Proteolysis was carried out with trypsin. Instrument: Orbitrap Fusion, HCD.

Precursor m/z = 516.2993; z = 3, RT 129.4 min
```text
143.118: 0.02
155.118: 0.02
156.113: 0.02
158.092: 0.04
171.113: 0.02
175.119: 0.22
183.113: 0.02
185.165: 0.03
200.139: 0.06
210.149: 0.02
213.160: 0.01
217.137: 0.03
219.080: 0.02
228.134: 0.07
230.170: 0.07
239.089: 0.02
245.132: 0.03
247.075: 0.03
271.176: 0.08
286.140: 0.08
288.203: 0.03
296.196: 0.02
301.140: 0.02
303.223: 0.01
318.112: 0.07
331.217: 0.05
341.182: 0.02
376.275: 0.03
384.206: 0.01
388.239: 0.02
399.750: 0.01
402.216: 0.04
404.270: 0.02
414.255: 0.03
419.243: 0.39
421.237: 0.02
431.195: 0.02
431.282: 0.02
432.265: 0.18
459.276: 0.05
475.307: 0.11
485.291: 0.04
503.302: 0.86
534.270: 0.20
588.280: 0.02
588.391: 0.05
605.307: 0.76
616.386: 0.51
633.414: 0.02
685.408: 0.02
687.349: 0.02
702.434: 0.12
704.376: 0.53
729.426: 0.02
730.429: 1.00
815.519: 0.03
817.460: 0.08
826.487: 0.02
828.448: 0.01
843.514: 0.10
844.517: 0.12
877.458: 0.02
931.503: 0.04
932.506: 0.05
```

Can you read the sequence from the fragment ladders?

Precursor: m/z 516.2993; charge: 3+; neutral mass: 1545.876 Da.

y ions read from the C-terminal end; the starting point is water plus a proton (19.018):
y1 175.119: +156.101 = R
y2 288.203: +113.084 = L/I
y3 419.243: +131.040 = M
y4 534.270: +115.027 = D
y5 605.307: +71.037 = A
y6 704.376: +99.069 = V
y7 817.460: +113.084 = L/I
y8 931.503: +114.043 = N
Gap between the last y ion and the whole peptide (MH+): 615.38 = residues left unassigned

b ladder from the N-terminus, baseline proton = 1.007:
b1 331.217: +330.210 = T with the terminal +229.16
b2 432.265: +101.048 = T
b3 503.302: +71.037 = A
b4 616.386: +113.084 = L/I
b5 730.429: +114.043 = N
b6 843.514: +113.085 = L/I

With a calculated mass of 1545.875 Da, (tmt)-TTALNIVADMLR is the matched peptide. The steps do not tell L from I, so the letters chosen there are not shown by the ladders.

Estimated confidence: very high
Ions assigned: int(VA-CO) at 143.12, y1-NH3 at 158.09, int(VA) at 171.11, y1 at 175.12, int(IV-CO) at 185.17, int(LN-CO) at 200.14, int(IV) at 213.16, int(ML-CO) at 217.14, int(DM-CO) at 219.08, int(LN) at 228.13, tag ion at 230.17, int(ML) at 245.13, int(DM) at 247.08, y2-NH3 at 271.18, int(VAD) at 286.14, y2 at 288.20, a1 at 303.22, int(ADM) at 318.11, b1 at 331.22, y3-NH3 at 402.22, a2 at 404.27, b2-H2O at 414.26, y3 at 419.24, int(ADML) at 431.20, b2 at 432.27, a3 at 475.31, b3-H2O at 485.29, b3 at 503.30, y4 at 534.27, y5-NH3 at 588.28, a4 at 588.39, y5 at 605.31, b4 at 616.39, y6-NH3 at 687.35, a5 at 702.43, y6 at 704.38, b5 at 730.43, a6 at 815.52, y7 at 817.46, b6-NH3 at 826.49, b6 at 843.51, y8 at 931.50